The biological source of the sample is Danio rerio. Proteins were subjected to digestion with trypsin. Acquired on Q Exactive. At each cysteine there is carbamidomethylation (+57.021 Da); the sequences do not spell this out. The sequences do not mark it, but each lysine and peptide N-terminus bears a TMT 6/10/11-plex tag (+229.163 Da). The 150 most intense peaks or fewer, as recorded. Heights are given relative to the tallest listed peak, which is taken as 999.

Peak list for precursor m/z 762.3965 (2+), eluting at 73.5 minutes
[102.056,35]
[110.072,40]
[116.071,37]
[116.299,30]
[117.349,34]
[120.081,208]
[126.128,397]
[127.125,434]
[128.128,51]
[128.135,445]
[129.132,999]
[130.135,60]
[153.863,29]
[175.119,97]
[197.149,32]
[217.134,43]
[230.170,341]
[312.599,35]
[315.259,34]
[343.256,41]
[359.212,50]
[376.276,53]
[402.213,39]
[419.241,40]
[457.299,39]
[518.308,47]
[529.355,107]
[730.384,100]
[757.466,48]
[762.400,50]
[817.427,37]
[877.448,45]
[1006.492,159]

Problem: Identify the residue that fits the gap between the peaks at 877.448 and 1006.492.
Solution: With a residue mass of 129.043, glutamate (E) matches the gap of 129.044.

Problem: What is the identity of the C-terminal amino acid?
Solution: R = arginine.

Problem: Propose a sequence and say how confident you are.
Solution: EELEFEVPFR (confident, 99%)

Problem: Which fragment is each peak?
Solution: imm E = 102.06; imm F = 120.08; reporter = 126.13; reporter = 127.13; reporter = 128.13; reporter = 128.14; reporter = 129.13; reporter = 130.14; y1 = 175.12; tag ion = 230.17; b1 = 359.21; y3-NH3 = 402.21; y3 = 419.24; y4 = 518.31; b4 = 730.38; p++ = 762.40; b5 = 877.45; b6 = 1006.49

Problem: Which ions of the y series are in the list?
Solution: y1, y3 and y4.